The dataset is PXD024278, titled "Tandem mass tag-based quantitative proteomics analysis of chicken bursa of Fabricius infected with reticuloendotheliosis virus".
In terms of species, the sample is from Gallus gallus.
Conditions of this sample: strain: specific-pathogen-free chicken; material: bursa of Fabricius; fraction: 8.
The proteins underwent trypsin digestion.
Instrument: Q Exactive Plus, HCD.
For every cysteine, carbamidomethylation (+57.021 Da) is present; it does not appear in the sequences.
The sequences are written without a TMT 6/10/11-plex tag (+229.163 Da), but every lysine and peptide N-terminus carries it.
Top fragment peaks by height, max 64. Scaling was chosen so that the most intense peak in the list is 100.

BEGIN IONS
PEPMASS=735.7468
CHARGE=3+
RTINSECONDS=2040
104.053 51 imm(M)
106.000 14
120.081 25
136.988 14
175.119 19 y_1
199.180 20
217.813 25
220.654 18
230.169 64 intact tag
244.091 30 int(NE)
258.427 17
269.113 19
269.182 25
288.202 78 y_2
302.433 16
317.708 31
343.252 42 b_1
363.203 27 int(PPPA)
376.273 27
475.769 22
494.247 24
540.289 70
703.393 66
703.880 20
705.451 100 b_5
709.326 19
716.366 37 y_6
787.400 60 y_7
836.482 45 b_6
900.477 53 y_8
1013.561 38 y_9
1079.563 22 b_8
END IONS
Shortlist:
1) IPPPAMNEIILAANQDIR, secure
Chemical formula: C95[13C]4H166N25[15N]O28S
Monoisotopic mass: 2204.2190 Da
Share of listed intensity explained: 59%
Bonds covered: 10 of 17
Observed mass: 2204.219 Da